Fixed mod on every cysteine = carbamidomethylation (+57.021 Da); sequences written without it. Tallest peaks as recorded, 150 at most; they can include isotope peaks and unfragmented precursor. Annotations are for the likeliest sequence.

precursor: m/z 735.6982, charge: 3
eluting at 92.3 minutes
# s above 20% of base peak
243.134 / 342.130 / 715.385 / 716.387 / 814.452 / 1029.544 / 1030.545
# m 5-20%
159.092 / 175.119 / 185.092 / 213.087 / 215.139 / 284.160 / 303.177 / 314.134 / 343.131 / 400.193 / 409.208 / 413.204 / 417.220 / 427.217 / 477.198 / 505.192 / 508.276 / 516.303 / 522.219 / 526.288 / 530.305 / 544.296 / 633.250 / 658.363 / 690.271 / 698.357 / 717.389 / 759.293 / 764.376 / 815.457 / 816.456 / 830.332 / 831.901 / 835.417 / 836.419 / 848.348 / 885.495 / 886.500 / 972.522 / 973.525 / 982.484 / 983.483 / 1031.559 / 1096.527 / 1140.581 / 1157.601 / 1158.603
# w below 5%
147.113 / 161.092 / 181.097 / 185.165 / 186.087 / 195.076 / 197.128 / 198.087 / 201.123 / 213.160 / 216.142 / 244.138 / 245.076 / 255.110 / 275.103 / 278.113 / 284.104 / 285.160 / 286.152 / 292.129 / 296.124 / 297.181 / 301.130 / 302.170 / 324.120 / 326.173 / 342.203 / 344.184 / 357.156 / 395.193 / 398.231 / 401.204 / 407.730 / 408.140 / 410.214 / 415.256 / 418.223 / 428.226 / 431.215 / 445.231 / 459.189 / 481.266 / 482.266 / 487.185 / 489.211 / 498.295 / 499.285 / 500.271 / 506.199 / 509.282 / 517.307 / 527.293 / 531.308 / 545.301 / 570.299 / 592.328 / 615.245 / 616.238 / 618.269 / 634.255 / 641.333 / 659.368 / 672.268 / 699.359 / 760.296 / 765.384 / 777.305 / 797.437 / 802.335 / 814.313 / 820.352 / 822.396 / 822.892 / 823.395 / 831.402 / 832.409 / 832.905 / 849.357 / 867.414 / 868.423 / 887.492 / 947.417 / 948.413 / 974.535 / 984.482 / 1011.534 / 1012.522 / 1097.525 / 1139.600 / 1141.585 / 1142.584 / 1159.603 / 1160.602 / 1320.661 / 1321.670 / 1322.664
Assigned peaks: 175.12 y1 +R, 303.18 y2 +Q, 417.22 y3 +N, 530.31 y4 +I, 658.36 y5 +Q, 715.39 y6 +G, 814.45 y7 +V, 407.73 y7 2+, 885.50 y8 +A, 972.52 y9 +S, 1029.54 y10 +G, 1157.60 y11 +Q, 1320.66 y12 +Y, 831.40 y15 2+ +PDE, 243.13 b2 +LE, 344.18 b3 +T, 445.23 b4 +T, 544.30 b5 +V, 286.15 y2-NH3, 400.19 y3-NH3, 641.33 y5-NH3, 698.36 y6-NH3, 1011.53 y10-H2O, 1012.52 y10-NH3, 1139.60 y11-H2O, 1140.58 y11-NH3, 570.30 y11-H2O 2+, 822.40 y15-H2O 2+, 822.89 y15-NH3 2+, 326.17 b3-H2O, 427.22 b4-H2O, 526.29 b5-H2O, 867.41 b8-H2O, 215.14 a2, 516.30 a5, 185.09 int. PD-CO, 186.09 int. QG, 197.13 int. VP, 201.12 int. TV, 213.09 int. PD, 245.08 int. DE, 284.16 int. TTV-H2O, 292.13 int. YQ, 302.17 int. TTV, 324.12 int. PDE-H2O, 342.13 int. PDE, 408.14 int. DEY, 413.20 int. TVPD, 431.22 int. ETTV, 505.19 int. PDEY, 633.25 int. PDEYQ, 690.27 int. PDEYQG, 216.14 a2 13C, 244.14 b2 13C, 285.16 int. TTV-H2O 13C, 343.13 int. PDE 13C, 418.22 y3 13C, 506.20 int. PDEY 13C, 517.31 a5 13C, 527.29 b5-H2O 13C, 531.31 y4 13C, 545.30 b5 13C, 634.26 int. PDEYQ 13C, 659.37 y5 13C, 699.36 y6-NH3 13C, 716.39 y6 13C, 717.39 y6 13C2, 815.46 y7 13C, 816.46 y7 13C2, 823.40 y15-NH3 2+ 13C, 831.90 y15 2+ 13C, 832.41 y15 2+ 13C2, 832.91 y15 2+ 13C3, 868.42 b8-H2O 13C, 886.50 y8 13C, 973.53 y9 13C, 974.54 y9 13C2, 1030.55 y10 13C, 1141.59 y11-NH3 13C, 1142.58 y11-NH3 13C2, 1158.60 y11 13C, 1159.60 y11 13C2, 1160.60 y11 13C3, 1321.67 y12 13C, 1322.66 y12 13C2
Potential peptides:
1) LETTVPDEYQGSAVGQINQR - 99%
Theoretical neutral mass: 2204.0709 Da
Share of listed intensity explained: 75%
Cleavages seen: 16 of 19
Species: Bdellovibrio bacteriovorus
Observed mass: 2204.073 Da
Order taken from the database: L1-E2, P6-E8
Further peaks fit a co-eluting peptide: TSWNFAGDSGSTIK, charge 2, m/z 735.85; its peaks: 147.11 y1, 489.21 b4, 592.33 y6, 764.38 y8, 835.42 y9, 982.48 y10, 1096.53 y11

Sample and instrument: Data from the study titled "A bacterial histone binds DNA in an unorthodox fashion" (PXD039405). The protease here was trypsin. Peptides were fragmented with HCD.